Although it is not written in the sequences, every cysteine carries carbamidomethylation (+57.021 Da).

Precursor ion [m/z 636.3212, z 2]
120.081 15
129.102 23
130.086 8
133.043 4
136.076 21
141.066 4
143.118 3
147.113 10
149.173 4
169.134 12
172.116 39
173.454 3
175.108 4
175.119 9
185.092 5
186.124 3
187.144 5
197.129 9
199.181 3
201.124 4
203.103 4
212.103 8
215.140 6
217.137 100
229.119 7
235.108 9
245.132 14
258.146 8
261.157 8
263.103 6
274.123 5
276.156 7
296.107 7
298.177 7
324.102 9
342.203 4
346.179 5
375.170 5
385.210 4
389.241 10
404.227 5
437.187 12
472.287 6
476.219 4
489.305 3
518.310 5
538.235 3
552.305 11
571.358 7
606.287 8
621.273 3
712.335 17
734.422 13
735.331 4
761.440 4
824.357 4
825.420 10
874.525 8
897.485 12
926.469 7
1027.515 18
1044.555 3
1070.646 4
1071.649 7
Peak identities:
ion	m/z
y1 +K	147.113
y2 +E	276.156
y3 +L	389.241
y4 +Y	552.305
y5 +C	712.335
y6 +L	825.420
y7 +T	926.469
y8 +T	1027.515
b2 +MI	245.132
b3 +T	346.179
y1-18	129.102
y1-17	130.086
y2-18	258.146
a2	217.137
TT-28 internal	175.108
TT-18 internal	185.092
IT-28 internal	187.144
IT-18 internal	197.129
TT internal	203.103
IT internal	215.140
LC internal	274.123
CY-28 internal	296.107
CY internal	324.102
TLC internal	375.170
LCY internal	437.187
TTLC internal	476.219
TLCY internal	538.235
C(cam) immonium	133.043
Y immonium	136.076
Candidate peptides:
1. MITTLCYLEK | 99%
Theoretical neutral mass: 1270.6301 Da; Mass error: -1.8 ppm; Intensity explained: 59%; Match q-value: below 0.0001; From protein: Putative mutator MutT protein (HMPREF0397_2050, D5RFR5); Residues: 1-10; Taxon: Fusobacterium nucleatum; Precursor neutral mass: 1270.628 Da; Order taken from the database: M1-I2

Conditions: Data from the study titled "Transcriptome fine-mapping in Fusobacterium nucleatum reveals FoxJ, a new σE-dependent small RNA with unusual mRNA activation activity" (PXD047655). The biological material was derived from Fusobacterium nucleatum subsp. nucleatum ATCC 23726. Recorded for this sample: strain: ATCC 23726; material: cells; genome: NZ_CP028109.1. The protease used was trypsin. MS instrument: Orbitrap Fusion | fragmentation: HCD.